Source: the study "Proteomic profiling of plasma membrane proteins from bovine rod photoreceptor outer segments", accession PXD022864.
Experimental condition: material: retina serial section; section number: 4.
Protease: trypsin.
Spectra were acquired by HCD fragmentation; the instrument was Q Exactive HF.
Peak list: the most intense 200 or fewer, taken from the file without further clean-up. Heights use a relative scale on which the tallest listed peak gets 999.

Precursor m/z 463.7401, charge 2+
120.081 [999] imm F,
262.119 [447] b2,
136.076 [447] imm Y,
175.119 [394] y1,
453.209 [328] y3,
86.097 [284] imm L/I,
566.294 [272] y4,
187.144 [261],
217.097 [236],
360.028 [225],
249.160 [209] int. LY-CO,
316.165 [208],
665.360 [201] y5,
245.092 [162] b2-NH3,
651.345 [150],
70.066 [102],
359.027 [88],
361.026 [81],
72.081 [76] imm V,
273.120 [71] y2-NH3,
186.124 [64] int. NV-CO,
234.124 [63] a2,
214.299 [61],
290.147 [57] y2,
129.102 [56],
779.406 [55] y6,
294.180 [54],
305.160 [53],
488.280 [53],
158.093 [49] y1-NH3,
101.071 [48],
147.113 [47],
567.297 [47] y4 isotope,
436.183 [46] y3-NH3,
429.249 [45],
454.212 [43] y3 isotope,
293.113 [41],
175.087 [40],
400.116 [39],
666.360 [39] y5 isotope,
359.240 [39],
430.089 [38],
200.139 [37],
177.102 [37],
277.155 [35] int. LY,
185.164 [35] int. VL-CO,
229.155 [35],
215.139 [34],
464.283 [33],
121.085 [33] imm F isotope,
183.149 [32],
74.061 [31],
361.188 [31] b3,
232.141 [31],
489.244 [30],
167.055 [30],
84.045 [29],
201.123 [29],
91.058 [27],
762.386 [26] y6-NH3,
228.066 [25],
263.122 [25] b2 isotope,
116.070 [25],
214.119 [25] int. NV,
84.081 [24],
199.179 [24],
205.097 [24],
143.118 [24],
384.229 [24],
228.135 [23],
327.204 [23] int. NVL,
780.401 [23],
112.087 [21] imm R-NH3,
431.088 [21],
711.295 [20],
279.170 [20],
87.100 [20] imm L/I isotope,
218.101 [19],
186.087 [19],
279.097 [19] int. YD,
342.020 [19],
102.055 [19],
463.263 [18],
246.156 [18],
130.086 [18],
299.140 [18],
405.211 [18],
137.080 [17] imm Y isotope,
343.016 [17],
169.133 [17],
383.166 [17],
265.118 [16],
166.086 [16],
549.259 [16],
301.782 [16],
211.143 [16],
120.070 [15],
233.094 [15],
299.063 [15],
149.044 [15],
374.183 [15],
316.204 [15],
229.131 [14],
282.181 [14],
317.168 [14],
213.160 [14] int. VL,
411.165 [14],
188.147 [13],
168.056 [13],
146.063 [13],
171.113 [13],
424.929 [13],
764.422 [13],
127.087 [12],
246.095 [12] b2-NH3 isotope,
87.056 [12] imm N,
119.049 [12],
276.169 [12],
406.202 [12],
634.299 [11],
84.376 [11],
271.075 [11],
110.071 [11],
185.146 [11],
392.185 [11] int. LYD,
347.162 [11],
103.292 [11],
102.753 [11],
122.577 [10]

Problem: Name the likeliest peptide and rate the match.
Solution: FNVLYDR - confident

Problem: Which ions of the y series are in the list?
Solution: y1, y2, y3, y4, y5 and y6.